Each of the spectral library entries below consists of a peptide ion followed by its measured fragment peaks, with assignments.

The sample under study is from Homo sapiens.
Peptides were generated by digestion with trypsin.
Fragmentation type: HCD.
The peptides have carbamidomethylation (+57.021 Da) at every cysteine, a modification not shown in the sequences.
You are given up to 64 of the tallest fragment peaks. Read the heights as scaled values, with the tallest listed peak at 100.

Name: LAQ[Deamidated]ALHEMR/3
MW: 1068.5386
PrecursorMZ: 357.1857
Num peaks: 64
120.0809 12
129.1022 9
130.0863 7
131.0702 6
133.0859 28
136.0757 10
141.1023 4
143.1177 6
147.0652 9
147.1126 7
155.0814 14
157.1334 32 a_2
158.0923 7 y_1-NH3
166.0613 4
172.1163 4
173.0920 43 AQ[Deamidated]-CO internal
173.1283 6
175.0971 6
175.1189 34 y_1
177.1123 10
183.0764 4
185.1282 10 b_2
191.0915 5
201.0868 61 AQ[Deamidated] internal
201.1228 6
207.1226 9
209.1394 4
217.1373 7
223.1551 5 LH-CO internal
235.1175 9
249.0984 6 HE-H2O internal
251.1498 15 LH internal
267.1080 11 HE internal
272.1238 30 AQ[Deamidated]A internal
286.6338 78 y_4++
295.1761 7
306.1591 52 y_2
322.1876 7 ALH internal
325.2119 8
339.1344 8
341.1805 26
343.1754 19 y_5++
378.6945 20 y_6++
380.1385 4
380.1926 5 LHE internal
397.1645 16
405.2234 5
417.1891 5 y_3-H2O
433.2181 7
434.2101 27 y_7-H2O++
435.2016 54 y_3
443.2157 8 y_7++
451.2293 8 Q[Deamidated]ALH internal
478.7336 14 y_8++
510.2481 7
555.2333 7 y_4-NH3
562.2592 5
572.2603 100 y_4
574.2579 6
654.3317 5
685.3437 37 y_5
725.3690 5
756.3813 52 y_6
885.4240 5 y_7
Estimated probability: 0.99

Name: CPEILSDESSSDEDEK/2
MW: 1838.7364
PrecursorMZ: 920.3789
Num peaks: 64
101.0716 8
102.0554 27 imm. E
129.0660 19
129.1026 10 y_1-H2O
134.0449 34
145.0974 20
147.1130 10 y_1
173.0923 37
186.0876 8
191.0665 40
199.0715 8
201.0870 15
209.9724 8
215.1391 12
216.0978 8
226.0823 29
227.0664 11
227.1028 15
228.1345 12
241.0642 11
241.0824 10
243.1336 14
244.0930 54 SSS-H2O internal
245.0771 21
258.0905 23 b_2
258.1451 11 y_2-H2O
262.1034 23 SSS internal
269.1247 10
276.1559 15 y_2
297.1195 12
298.1038 8
302.1352 14
315.1297 26
338.0986 12
340.1868 11 PEI internal
341.2189 9
355.1251 30
356.1077 8
363.1305 8
370.1067 11
373.1364 17
381.1403 12
387.1335 100 b_3
399.1516 8
416.1781 10
469.2046 9
472.2230 19 a_4
487.2151 17
500.2178 30 b_4
520.2245 9 y_4
570.2505 8
571.2391 9
588.2631 8
722.2847 9 y_6
809.3179 10 y_7
844.3406 8
896.3481 16 y_8
944.3970 12 b_8
945.3959 12 b_8 isotope
1025.3905 15 y_9
1140.4193 15 y_10
1227.4509 51 y_11
1340.5358 37 y_12
1453.6179 8 y_13
Estimated probability: 0.99

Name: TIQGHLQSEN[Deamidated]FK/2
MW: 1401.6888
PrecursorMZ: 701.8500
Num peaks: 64
120.0811 24 imm. F
129.1022 57 y_1-H2O
130.0864 32 y_1-NH3
136.0758 46
143.1181 10
147.1127 64 y_1
166.0528 9
175.1189 52
185.1644 8
187.1440 100 a_2
201.1242 16
215.1384 19 b_2
225.0981 7
251.1499 9 HL internal
260.1963 17
294.1809 68 y_2
306.1189 7
366.1747 7
372.7230 23
409.2082 7 y_3
436.2298 7 IQGH internal
486.7811 35
502.2453 24 y_8++
509.2835 8
553.2658 7
585.7851 7 y_10-H2O++
586.2772 18 y_10-NH3++
595.2856 18
600.2771 20
625.2813 22 y_5
650.3403 25
654.2961 8
670.3846 19
685.3094 20
692.8420 25 prec-H2O++
693.3325 7 prec-NH3++
693.8297 7 prec-NH3++ isotope
694.7648 10
735.3360 38 y_6-H2O
736.3261 23
753.3445 26 y_6
767.3139 7
778.4198 8 b_7
781.3496 10
809.4133 8
829.4545 7
832.3700 15
833.1243 9
864.8792 35
866.4260 26 y_7
872.4033 8
877.3836 7
878.3655 7
879.3879 9
895.3921 9
1003.4833 18 y_8
1025.4425 8
1060.5049 37 y_9
1088.6516 26
1109.5184 24 b_10
1114.6217 8
1126.5131 7
1171.5383 23 y_10-NH3
1188.5748 17
Estimated probability: 0.99

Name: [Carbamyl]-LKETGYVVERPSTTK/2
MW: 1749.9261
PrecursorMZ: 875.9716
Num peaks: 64
127.0865 16
129.1022 19 a_1
136.0760 4 imm. Y
147.1129 5 y_1
175.1186 12
200.1030 4
240.1703 4
242.1854 11
248.1598 5 y_2
268.1648 19 b_2-NH3
284.1234 4
284.1962 8
285.1917 36 b_2
288.2022 4
349.2062 4 y_3
363.1975 25
371.2290 8
397.2069 10 b_3-NH3
414.2339 16 b_3
515.2838 4 b_4
521.2826 4
533.2926 17 y_5
669.3567 9 y_12++
689.3902 21 y_6
690.4070 7
700.3321 4
701.3462 2
707.3246 5
718.3374 4 b_6-NH3
724.8683 6 y_13-H2O++
733.8745 18 y_13++
781.4086 2
789.4056 4 y_14-NH3++
790.4195 5
797.9237 5 y_14++
798.4319 7 y_14++ isotope
799.4077 4
801.4189 4
810.9105 6
817.4063 5 b_7-NH3
818.4352 21 y_7
832.4853 4
833.4901 11
845.4590 13
854.4653 100
856.4844 4
857.4799 7
858.4570 14
866.9638 5 prec-H2O++
867.4550 70 prec-NH3++
888.4885 4
900.4847 4 y_8-NH3
917.5023 40 y_8
1016.5724 41 y_9
1043.5570 12
1175.6177 6
1179.6331 18 y_10
1202.6345 4
1218.6470 7 b_10
1236.6537 36 y_11
1320.6747 5 y_12-NH3
1337.7040 46 y_12
1448.7433 9 y_13-H2O
1466.7476 50 y_13
Estimated probability: 0.99

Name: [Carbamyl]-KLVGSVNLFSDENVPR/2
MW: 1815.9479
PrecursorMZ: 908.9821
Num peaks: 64
127.0866 35
129.1027 5
144.1130 24 a_1
175.1187 12 y_1
226.1185 8 VGS-H2O internal
240.1702 65
244.1293 5 VGS internal
255.1452 9 y_2-NH3
257.1967 41 a_2
268.1650 44 b_2-NH3
272.1712 63 y_2
285.1917 38 b_2
322.2108 2
323.2443 3
325.1865 6
339.2015 2
341.2545 9
356.2641 5 a_3
367.2333 34 b_3-NH3
371.2406 8 y_3
384.2600 29 b_3
424.2555 3 b_4-NH3
436.2546 5
457.2414 5
463.2085 5
471.2561 5
485.2828 16 y_4
493.2762 9
510.3013 5 b_5-H2O
511.2889 7 b_5-NH3
592.3488 5
596.3196 2 y_5-H2O
614.3239 31 y_5
724.3961 7 b_7-NH3
729.3495 13 y_6
766.8804 5 y_14++
767.4004 5
811.4976 5
816.3821 61 y_7
837.4813 6 b_8-NH3
878.9664 3
887.4696 13
887.9803 18
900.4740 4 prec-NH3++
963.4516 89 y_8
1076.5349 40 y_9
1162.5476 3
1163.5469 8
1173.5597 7 y_10-NH3
1186.6780 3
1190.5802 80 y_10
1249.5898 3
1289.6462 31 y_11
1359.6451 2 y_12-NH3
1376.6752 29 y_12
1377.6984 22
1378.7305 8
1415.6937 7 y_13-H2O
1416.6810 9 y_13-NH3
1433.7012 100 y_13
1514.7643 5 y_14-H2O
1515.7395 5 y_14-NH3
1532.7664 58 y_14
1645.8594 6 y_15
Estimated probability: 0.99